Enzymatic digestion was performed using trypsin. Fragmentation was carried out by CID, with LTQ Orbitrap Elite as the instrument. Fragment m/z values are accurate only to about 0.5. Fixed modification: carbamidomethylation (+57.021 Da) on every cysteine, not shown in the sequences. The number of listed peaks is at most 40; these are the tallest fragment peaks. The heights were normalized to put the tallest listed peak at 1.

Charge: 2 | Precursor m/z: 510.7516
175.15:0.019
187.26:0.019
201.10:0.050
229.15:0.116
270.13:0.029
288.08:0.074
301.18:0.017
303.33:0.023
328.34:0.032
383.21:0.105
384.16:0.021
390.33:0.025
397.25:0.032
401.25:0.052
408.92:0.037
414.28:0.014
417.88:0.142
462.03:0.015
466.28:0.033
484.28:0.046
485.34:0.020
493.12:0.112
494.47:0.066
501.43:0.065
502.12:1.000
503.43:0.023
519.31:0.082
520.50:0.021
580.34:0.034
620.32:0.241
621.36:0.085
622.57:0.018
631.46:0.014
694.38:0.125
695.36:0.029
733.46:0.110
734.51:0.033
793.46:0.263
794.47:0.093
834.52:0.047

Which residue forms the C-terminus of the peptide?
It is arginine (R).

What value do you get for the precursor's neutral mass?
1019.489 Da. Working: subtract the proton mass 1.00728 from the m/z, then multiply by 2.

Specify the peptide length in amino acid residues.
Residues: 9.

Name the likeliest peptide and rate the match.
DATLTENTR, probability 99%

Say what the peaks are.
y1 175.15
b3-H2O 270.13
b3 288.08
b4-H2O 383.21
b4-H2O 13C 384.16
y3 390.33
b4 401.25
y7++ 417.88
b5-H2O 484.28
y4-H2O 501.43
p-H2O++ 502.12
y4 519.31
y4 13C 520.50
y5 620.32
y5 13C 621.36
y6 733.46
y6 13C 734.51
y7 834.52

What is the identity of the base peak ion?
Assignment for m/z 502.12: p-H2O++, i.e. the whole peptide after loss of water.

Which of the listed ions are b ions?
b3 and b4.

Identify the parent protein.
Phosphoenolpyruvate carboxykinase (ATP) (pckA, A0A7V9Z4I8), residues 311 to 319.